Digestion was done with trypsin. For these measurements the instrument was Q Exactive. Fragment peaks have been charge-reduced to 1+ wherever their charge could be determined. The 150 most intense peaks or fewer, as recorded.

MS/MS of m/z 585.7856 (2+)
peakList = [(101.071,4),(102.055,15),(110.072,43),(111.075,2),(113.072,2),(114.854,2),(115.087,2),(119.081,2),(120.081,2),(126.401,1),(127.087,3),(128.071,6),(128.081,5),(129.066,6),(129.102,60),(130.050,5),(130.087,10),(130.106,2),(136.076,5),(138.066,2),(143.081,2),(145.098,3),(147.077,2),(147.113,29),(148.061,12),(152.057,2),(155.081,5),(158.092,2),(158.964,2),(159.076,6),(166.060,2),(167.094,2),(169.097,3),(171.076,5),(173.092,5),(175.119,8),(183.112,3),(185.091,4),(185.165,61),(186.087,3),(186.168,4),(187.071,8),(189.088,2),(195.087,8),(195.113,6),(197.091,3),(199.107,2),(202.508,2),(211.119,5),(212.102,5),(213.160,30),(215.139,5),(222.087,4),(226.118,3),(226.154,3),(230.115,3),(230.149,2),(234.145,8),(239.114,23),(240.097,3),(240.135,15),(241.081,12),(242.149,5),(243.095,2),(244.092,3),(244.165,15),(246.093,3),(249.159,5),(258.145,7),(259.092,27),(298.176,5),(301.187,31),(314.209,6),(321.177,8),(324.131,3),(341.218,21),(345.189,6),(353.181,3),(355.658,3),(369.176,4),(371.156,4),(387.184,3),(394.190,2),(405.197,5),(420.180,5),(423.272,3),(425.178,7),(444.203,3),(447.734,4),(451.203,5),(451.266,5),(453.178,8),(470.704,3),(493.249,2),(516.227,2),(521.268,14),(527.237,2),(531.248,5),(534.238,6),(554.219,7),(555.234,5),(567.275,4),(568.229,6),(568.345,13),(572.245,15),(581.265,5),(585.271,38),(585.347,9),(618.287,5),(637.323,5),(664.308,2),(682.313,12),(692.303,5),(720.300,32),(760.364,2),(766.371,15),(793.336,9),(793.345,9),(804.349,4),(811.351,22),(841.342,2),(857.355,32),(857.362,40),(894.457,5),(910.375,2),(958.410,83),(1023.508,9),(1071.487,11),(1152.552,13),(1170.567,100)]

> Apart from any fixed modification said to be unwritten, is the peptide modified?
No, nothing to report.

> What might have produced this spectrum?
VITHGEEKEE (confidence 0.99)

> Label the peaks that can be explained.
mz,ion
102.06,immonium E
110.07,immonium H
111.08,immonium H isotope
130.05,y1-H2O
148.06,y1
185.17,a2
186.17,a2 isotope
213.16,b2
259.09,y2-H2O
314.21,b3
324.13,internal HGE
387.18,y3-H2O
405.20,y3
420.18,y7-H2O 2+
423.27,a4
425.18,internal THGE
447.73,b8 2+
451.27,b4
470.70,y8-H2O 2+
516.23,y4-H2O
534.24,y4
637.32,b6
720.30,y6
766.37,b7
857.36,y7
894.46,b8
958.41,y8
1023.51,b9
1071.49,y9
1170.57,precursor

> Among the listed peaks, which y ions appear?
y1, y3, y4, y6, y7, y8 and y9.

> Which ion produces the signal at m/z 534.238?
mz=534.238; ion=y4; description=the last 4 residues (EKEE), charge 1+